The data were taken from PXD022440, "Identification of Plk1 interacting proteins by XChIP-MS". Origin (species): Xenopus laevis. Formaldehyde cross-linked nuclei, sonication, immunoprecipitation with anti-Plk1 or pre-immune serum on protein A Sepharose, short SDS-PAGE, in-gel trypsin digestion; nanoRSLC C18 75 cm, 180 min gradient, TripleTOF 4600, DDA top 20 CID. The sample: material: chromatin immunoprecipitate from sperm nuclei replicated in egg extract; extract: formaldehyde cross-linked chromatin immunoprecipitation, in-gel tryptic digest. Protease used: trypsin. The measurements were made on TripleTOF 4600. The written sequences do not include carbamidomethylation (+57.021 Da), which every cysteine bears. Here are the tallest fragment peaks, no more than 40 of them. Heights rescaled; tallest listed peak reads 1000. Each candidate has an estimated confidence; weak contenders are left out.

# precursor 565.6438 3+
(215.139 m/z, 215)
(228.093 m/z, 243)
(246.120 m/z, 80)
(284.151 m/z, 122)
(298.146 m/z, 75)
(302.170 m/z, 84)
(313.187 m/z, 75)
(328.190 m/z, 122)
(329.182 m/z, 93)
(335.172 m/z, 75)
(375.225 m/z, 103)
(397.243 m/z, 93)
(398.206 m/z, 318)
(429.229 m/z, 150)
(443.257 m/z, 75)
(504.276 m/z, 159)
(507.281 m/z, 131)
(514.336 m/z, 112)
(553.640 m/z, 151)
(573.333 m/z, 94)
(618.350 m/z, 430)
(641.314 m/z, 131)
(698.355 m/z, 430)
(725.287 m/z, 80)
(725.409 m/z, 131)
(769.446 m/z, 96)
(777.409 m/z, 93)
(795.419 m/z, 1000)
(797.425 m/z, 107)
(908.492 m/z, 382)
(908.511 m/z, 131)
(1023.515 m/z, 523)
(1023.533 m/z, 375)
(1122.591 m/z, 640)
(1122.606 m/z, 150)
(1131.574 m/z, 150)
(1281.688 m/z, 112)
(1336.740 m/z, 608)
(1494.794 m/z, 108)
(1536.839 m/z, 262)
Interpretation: GTSLTLVDLPGHESLR
Certainty: high, 99%
Mods: none
Calculated monoisotopic mass: 1693.8999 Da
Precursor error: +5.7 ppm
Explained intensity: 63%
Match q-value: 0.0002
Order not shown by the fragments: G1-T2, G11-H12, E13-R16
Peaks accounted for: y7 = 795.419, y10 = 1122.591, y12 = 1336.740, y9 = 1023.515, y11^2+ = 618.350, y6 = 698.355, y8 = 908.492, y7^2+ = 398.206, y14 = 1536.839, int(LT) = 215.139, y4 = 504.276, y13^2+ = 725.409, b6 = 573.333, y7-H2O = 777.409, int(TSL) = 302.170